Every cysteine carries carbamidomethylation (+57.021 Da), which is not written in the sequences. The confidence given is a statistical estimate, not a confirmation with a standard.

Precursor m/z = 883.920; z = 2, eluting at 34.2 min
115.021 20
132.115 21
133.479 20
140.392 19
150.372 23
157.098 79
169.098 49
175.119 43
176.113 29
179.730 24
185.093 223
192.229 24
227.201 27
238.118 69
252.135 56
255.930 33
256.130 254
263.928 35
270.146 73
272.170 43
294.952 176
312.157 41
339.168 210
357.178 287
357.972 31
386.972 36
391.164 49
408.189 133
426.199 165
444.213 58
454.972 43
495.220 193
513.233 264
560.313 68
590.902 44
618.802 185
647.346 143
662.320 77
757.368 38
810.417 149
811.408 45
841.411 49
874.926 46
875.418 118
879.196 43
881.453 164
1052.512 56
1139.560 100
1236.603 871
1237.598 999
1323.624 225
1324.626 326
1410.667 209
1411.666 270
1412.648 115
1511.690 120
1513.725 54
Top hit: SPATSSPSGNAYSSLANR
ID confidence: 99%
Alternative assignments: none found
Chemical formula: C72H115N23O29
Bond coverage: 12 of 17
Source protein: Aryl hydrocarbon receptor nuclear translocator 2 (ARNT2, Q9HBZ2)
Protein positions: 618-635
Protein's organism: Homo sapiens
Measured neutral mass: 1765.825 Da
Marked peaks:
* 175.119 = y1
* 560.313 = y5
* 647.346 = y6
* 810.417 = y7
* 881.453 = y8
* 1052.512 = y10
* 1139.560 = y11
* 1236.603 = y12
* 618.802 = y12^2+
* 1323.624 = y13
* 662.320 = y13^2+
* 1410.667 = y14
* 1511.690 = y15
* 185.093 = b2
* 256.130 = b3
* 357.178 = b4
* 444.213 = b5
* 238.118 = b3-H2O
* 339.168 = b4-H2O
* 426.199 = b5-H2O
* 513.233 = b6-H2O
* 157.098 = a2
* 874.926 = prec-H2O^2+
* 875.418 = prec-NH3^2+
* 169.098 = PA internal
* 252.135 = PAT-H2O internal
* 270.146 = PAT internal
* 1237.598 = y12 isotope
* 1324.626 = y13 isotope
* 1411.666 = y14 isotope

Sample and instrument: Origin (species): Homo sapiens. Peptide fragmentation: HCD.